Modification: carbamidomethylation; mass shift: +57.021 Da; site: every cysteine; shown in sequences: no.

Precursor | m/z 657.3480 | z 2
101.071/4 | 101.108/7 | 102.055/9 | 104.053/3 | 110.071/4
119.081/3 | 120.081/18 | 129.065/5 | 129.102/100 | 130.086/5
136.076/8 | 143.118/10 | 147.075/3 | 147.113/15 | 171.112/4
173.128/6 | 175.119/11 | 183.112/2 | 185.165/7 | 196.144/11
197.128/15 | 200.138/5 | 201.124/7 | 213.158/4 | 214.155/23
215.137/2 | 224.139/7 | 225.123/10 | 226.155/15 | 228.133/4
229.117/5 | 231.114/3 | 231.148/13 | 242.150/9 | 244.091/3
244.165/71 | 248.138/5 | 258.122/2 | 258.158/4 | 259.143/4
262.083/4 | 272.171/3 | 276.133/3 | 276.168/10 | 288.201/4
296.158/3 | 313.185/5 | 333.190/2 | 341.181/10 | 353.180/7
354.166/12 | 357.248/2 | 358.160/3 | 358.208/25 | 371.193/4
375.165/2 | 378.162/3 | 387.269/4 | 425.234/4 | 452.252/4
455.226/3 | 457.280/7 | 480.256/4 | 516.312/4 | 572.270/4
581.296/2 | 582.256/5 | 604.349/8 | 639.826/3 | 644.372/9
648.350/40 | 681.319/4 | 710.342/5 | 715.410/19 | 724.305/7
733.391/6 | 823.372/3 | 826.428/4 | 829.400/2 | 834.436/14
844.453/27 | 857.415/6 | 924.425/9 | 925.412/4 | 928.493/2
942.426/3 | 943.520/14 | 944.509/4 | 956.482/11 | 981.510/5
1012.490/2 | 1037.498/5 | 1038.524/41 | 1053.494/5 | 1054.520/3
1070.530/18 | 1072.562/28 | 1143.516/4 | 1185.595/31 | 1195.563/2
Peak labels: 129.102 y1-18; 244.165 y2; 1038.524 y9; 648.350 parent-18(2+); 1185.595 y10; 358.208 y3; 120.081 imm(F); 1070.530 b9; 147.113 y1; 226.155 y2-18; 834.436 y7; 956.482 b8; 341.181 y3-17; 276.168 b2; 102.055 imm(E); 604.349 y5; 101.108 a1; 457.280 y4; 733.391 y6; 857.415 b7; 981.510 y8; 710.342 b6; 1053.494 b9-17; 130.086 y1-17; 258.158 b2-18; 259.143 b2-17; 480.256 b4; 928.493 a8; 333.190 b3
Leading candidate: KFGFTEFVNPK
Conf.: confident, 99%
Calculated mass: 1312.6816 Da | Mass error: -0.1 ppm | Bond coverage: 10 of 10 | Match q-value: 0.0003 | Order not shown by the fragments: none

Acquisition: The biological material was derived from Psylliodes chrysocephalus. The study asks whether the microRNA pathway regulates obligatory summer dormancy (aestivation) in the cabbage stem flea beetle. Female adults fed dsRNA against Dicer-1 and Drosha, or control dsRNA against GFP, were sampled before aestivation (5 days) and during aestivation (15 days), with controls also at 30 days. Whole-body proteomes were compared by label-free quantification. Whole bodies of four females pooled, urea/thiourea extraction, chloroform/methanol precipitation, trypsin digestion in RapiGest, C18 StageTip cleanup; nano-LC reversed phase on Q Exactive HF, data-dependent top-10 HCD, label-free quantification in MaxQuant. Sample details: material: whole body, adult females (pool of 4). Protease for the digest: trypsin. The method of fragmentation was HCD.